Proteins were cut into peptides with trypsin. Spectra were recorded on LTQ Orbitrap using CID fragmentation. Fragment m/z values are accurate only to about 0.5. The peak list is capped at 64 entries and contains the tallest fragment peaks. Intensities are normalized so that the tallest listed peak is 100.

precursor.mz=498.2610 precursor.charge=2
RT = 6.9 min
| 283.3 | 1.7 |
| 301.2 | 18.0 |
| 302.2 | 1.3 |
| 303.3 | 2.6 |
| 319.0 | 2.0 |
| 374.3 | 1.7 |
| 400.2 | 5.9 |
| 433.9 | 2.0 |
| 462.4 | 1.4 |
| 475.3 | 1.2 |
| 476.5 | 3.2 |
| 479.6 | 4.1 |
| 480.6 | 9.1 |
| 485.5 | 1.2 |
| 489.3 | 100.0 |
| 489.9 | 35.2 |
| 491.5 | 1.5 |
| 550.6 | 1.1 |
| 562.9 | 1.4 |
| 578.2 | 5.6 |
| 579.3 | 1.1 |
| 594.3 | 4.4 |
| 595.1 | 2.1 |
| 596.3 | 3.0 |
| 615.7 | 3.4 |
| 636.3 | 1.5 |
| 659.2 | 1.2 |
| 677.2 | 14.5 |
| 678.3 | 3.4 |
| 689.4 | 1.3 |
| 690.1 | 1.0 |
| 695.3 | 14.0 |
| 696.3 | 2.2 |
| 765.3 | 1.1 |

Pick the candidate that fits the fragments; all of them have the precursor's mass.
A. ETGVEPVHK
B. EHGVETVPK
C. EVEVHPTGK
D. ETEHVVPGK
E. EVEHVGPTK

D = ETEHVVPGK. b and y ions matched to peaks: 3 for A, 1 for B, 2 for C, 8 for D and 3 for E.

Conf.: very high
Peaks accounted for: 301.2 is y3, 400.2 is y4, 596.3 is b5, 695.3 is b6, 578.2 is b5-H2O, 677.2 is b6-H2O, 489.3 is precursor-H2O^2, 579.3 is b5-H2O isotope, 696.3 is b6 isotope